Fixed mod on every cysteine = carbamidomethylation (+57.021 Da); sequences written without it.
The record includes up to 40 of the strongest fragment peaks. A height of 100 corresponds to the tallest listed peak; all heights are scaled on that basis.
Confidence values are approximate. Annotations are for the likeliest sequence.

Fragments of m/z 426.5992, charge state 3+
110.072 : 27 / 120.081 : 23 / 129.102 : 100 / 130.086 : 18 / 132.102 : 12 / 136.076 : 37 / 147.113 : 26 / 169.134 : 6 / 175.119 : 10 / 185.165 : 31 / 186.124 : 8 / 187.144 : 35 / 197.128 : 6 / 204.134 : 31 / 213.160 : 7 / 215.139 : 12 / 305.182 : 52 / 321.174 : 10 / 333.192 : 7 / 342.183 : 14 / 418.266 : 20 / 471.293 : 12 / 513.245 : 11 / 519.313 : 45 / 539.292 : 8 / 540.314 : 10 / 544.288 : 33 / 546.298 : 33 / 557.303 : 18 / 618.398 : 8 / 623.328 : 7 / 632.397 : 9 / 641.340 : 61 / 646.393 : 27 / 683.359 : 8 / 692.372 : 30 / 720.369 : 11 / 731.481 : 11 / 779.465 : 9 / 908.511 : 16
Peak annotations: [(147.113, "y1 +K"), (204.134, "y2 +G"), (305.182, "y3 +T"), (418.266, "y4 +L"), (519.313, "y5 +T"), (632.397, "y6 +L"), (779.465, "y7 +F"), (908.511, "y8 +E"), (646.393, "b5"), (129.102, "y1-18"), (130.086, "y1-17"), (186.124, "y2-18"), (618.398, "a5"), (120.081, "imm. F")]
Hits:
* IKKEFLTLTGK	99%
Cleavages seen: 8 of 10; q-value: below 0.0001; Source protein: Annexin (G4VI63); Residues: 453-463; Protein's organism: Schistosoma mansoni

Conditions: Sampled organism(s): Schistosoma mansoni. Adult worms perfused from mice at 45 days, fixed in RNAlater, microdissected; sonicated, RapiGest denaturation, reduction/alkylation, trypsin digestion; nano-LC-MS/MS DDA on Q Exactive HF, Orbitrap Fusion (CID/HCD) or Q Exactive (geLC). Recorded for this sample: material: esophageal fragment; time: adult, 45 days after mouse infection. The peptides result from digestion with trypsin.